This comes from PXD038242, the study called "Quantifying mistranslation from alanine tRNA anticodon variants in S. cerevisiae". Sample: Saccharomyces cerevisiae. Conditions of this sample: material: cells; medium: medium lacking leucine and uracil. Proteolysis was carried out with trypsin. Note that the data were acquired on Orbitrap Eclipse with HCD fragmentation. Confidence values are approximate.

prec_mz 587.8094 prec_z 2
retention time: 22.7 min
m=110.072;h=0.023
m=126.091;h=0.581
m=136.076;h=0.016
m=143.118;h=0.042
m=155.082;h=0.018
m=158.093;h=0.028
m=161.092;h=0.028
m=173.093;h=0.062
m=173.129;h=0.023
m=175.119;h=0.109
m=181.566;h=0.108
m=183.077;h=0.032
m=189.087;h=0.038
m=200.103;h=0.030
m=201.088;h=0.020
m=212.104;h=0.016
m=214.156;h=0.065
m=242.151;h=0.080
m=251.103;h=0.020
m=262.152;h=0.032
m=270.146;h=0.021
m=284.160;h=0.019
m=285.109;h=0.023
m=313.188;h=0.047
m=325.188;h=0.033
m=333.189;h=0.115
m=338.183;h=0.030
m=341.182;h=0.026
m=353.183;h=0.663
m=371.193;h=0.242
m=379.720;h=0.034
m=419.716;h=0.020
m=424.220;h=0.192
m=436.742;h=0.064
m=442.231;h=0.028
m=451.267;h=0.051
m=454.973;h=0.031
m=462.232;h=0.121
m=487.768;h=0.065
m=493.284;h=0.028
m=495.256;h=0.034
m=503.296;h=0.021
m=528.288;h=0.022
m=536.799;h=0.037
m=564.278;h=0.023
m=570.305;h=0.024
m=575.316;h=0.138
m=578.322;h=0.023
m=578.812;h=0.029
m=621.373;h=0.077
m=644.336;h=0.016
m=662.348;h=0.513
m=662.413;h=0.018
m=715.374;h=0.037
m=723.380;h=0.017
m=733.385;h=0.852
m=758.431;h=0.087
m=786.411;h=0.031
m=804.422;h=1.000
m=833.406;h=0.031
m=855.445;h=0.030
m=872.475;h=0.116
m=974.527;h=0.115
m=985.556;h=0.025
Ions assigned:
- 175.119: y1
- 262.152: y2
- 333.189: y3
- 462.232: y4
- 575.316: y5
- 662.348: y6
- 733.385: y7
- 804.422: y8
- 974.527: y9
- 487.768: y9 2+
- 201.088: b2
- 371.193: b3
- 442.231: b4
- 158.093: y1-NH3
- 644.336: y6-H2O
- 715.374: y7-H2O
- 786.411: y8-H2O
- 183.077: b2-H2O
- 353.183: b3-H2O
- 424.220: b4-H2O
- 495.256: b5-H2O
- 173.093: a2
- 214.156: int AK(ac)-CO
- 242.151: int AK(ac)
- 313.188: int AK(ac)A
- 126.091: imm K(ac)-NH3
- 143.118: imm K(ac)
What it could be:
1. EAK(ac)AASLEASR - very strong
Precursor error: +4.5 ppm; Share of listed intensity explained: 80%; Backbone bonds with an ion: 9 of 10; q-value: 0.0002; Source protein: Bud site selection protein 22 (BUD22, Q04347); Protein positions: 457-467; Precursor neutral mass: 1173.604 Da; Residues the ladder does not order: E1-A2